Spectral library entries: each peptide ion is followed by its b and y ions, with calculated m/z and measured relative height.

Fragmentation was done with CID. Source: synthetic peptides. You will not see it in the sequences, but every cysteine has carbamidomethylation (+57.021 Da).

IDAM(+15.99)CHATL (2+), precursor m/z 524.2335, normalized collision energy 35
<pre>
229.1183: 311 "b2"
233.1496: 149 "y2"
300.1554: 81 "b3"
304.1867: 14 "y3"
372.6438: 27 "b6++"
408.1624: 95 "b7++"
410.1780: 243 "y7++"
441.2456: 149 "y4"
447.1908: 81 "b4"
458.6862: 1000 "b8++"
467.6915: 189 "y8++"
601.2762: 176 "y5"
607.2214: 14 "b5"
744.2803: 95 "b6"
748.3116: 162 "y6"
815.3174: 216 "b7"
819.3488: 635 "y7"
916.3652: 162 "b8"
934.3757: 297 "y8"
</pre>

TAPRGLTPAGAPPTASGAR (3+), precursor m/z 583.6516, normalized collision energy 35
<pre>
330.1772: 20 "y7++"
378.7036: 1000 "y8++"
414.2221: 20 "y9++"
433.2481: 40 "b9++"
442.7329: 10 "y10++"
461.2467: 40 "y5"
483.2674: 40 "b5"
497.2774: 340 "b11++"
526.7778: 130 "y12++"
545.8038: 90 "b12++"
562.2944: 10 "y6"
577.3016: 20 "y13++"
659.3471: 80 "y7"
697.3992: 40 "b7"
756.3999: 370 "y8"
788.9313: 50 "y17++"
865.4890: 20 "b9"
884.4584: 30 "y10"
922.5105: 10 "b10"
993.5476: 290 "b11"
</pre>

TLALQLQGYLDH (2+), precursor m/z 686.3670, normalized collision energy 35
<pre>
215.1390: 120 "b2"
271.1037: 80 "y2"
286.1761: 290 "b3"
366.6692: 20 "y6++"
384.1878: 210 "y3"
399.2602: 210 "b4"
423.2112: 10 "y7++"
487.2405: 100 "y8++"
527.3188: 440 "b5"
543.7825: 190 "y9++"
547.2511: 260 "y4"
579.3011: 490 "y10++"
604.2725: 1000 "y5"
635.8431: 110 "y11++"
640.4028: 470 "b6"
732.3311: 490 "y6"
768.4614: 350 "b7"
825.4828: 140 "b8"
845.4152: 810 "y7"
973.4738: 600 "y8"
988.5462: 150 "b9"
1086.5579: 360 "y9"
1101.6302: 70 "b10"
1157.5950: 490 "y10"
1216.6572: 40 "b11"
</pre>

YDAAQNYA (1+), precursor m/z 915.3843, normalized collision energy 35
<pre>
350.1347: 30 "b3"
421.1718: 30 "b4"
495.2198: 90 "y4"
549.2303: 230 "b5"
566.2569: 60 "y5"
637.2940: 50 "y6"
663.2733: 250 "b6"
752.3210: 10 "y7"
826.3366: 1000 "b7"
</pre>

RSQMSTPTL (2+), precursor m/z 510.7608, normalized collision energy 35
<pre>
233.1496: 30 "y2"
330.2024: 620 "y3"
372.1990: 40 "b3"
394.6896: 20 "b7++"
431.2500: 440 "y4"
445.2134: 1000 "b8++"
503.2395: 90 "b4"
590.2715: 100 "b5"
649.3225: 20 "y6"
691.3192: 690 "b6"
777.3811: 10 "y7"
889.4196: 150 "b8"
</pre>

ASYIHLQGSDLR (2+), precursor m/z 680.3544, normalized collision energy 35
<pre>
288.2030: 1000 "y2"
322.1397: 80 "b3"
403.2299: 30 "y3"
407.2163: 60 "b7++"
435.2238: 60 "b4"
463.2462: 340 "y8++"
490.2620: 50 "y4"
519.7881: 210 "y9++"
547.2834: 360 "y5"
572.2827: 340 "b5"
601.3198: 230 "y10++"
644.8359: 70 "y11++"
685.3668: 100 "b6"
788.4261: 720 "y7"
813.4254: 260 "b7"
870.4468: 60 "b8"
925.4850: 790 "y8"
957.4789: 30 "b9"
1038.5691: 90 "y9"
1072.5059: 910 "b10"
1185.5898: 60 "b11"
1201.6324: 10 "y10"
</pre>

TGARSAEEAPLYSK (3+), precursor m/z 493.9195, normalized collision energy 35
<pre>
147.1128: 11 "y1"
159.0764: 21 "b2"
234.1448: 43 "y2"
272.6455: 11 "b6++"
304.1761: 383 "y5++"
337.1668: 106 "b7++"
339.6947: 117 "y6++"
386.2146: 32 "b4"
397.2082: 85 "y3"
401.6881: 415 "b8++"
404.2160: 32 "y7++"
437.2067: 883 "b9++"
468.7373: 43 "y8++"
473.2467: 298 "b5"
485.7331: 149 "b10++"
504.2558: 21 "y9++"
510.2922: 74 "y4"
542.2751: 32 "b11++"
544.2838: 74 "b6"
547.7719: 21 "y10++"
607.3450: 1000 "y5"
623.8068: 64 "b12++"
625.8224: 53 "y11++"
661.3409: 213 "y12++"
667.3228: 106 "b13++"
673.3264: 117 "b7"
678.3821: 160 "y6"
689.8517: 149 "y13++"
802.3690: 117 "b8"
807.4247: 106 "y7"
873.4061: 160 "b9"
936.4673: 11 "y8"
</pre>

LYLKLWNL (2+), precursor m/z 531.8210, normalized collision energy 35
<pre>
246.1448: 60 "y2"
277.1547: 130 "b2"
390.2387: 40 "b3"
432.2242: 50 "y3"
466.2737: 1000 "b7++"
475.2789: 50 "y7++"
518.3337: 20 "b4"
545.3082: 10 "y4"
631.4178: 20 "b5"
673.4032: 70 "y5"
786.4872: 270 "y6"
817.4971: 80 "b6"
931.5400: 180 "b7"
949.5505: 10 "y7"
</pre>

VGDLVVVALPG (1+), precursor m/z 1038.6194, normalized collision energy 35
<pre>
583.3450: 20 "b6"
654.4185: 30 "y7"
682.4134: 30 "b7"
753.4505: 120 "b8"
767.5026: 230 "y8"
866.5346: 1000 "b9"
963.5873: 20 "b10"
</pre>

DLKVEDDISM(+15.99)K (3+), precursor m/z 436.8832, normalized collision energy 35
<pre>
147.1128: 10 "y1"
228.6445: 10 "b4++"
229.1183: 160 "b2"
247.6358: 110 "y4++"
293.1658: 50 "b5++"
294.1482: 30 "y2"
305.1493: 40 "y5++"
350.6792: 60 "b6++"
357.2133: 70 "b3"
362.6627: 40 "y6++"
381.1802: 880 "y3"
408.1927: 190 "b7++"
427.1840: 230 "y7++"
456.2816: 30 "b4"
464.7347: 170 "b8++"
476.7182: 30 "y8++"
494.2643: 160 "y4"
508.2508: 40 "b9++"
540.7657: 1000 "y9++"
581.7684: 20 "b10++"
585.3243: 50 "b5"
597.3077: 30 "y10++"
609.2913: 60 "y5"
700.3512: 50 "b6"
724.3182: 30 "y6"
815.3781: 330 "b7"
</pre>

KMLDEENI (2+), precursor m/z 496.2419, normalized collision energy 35
<pre>
244.6305: 20 "b4++"
246.1448: 190 "y2"
260.1427: 50 "b2"
373.2268: 420 "b3"
375.1874: 120 "y3"
430.6945: 250 "b7++"
488.2537: 360 "b4"
504.2300: 70 "y4"
617.2963: 300 "b5"
619.2570: 270 "y5"
732.3410: 110 "y6"
746.3389: 470 "b6"
860.3818: 1000 "b7"
863.3815: 60 "y7"
</pre>

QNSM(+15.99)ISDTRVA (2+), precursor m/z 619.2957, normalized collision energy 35
<pre>
189.1234: 30 "y2"
243.1088: 40 "b2"
330.1408: 30 "b3"
345.2245: 110 "y3"
446.2722: 620 "y4"
454.7289: 30 "y8++"
477.1762: 90 "b4"
498.2449: 90 "y9++"
525.2377: 200 "b9++"
555.2664: 140 "y10++"
561.2991: 380 "y5"
574.7719: 500 "b10++"
590.2603: 150 "b5"
648.3311: 1000 "y6"
677.2923: 30 "b6"
761.4152: 300 "y7"
792.3193: 210 "b7"
893.3669: 20 "b8"
908.4506: 80 "y8"
995.4826: 220 "y9"
1049.4680: 20 "b9"
</pre>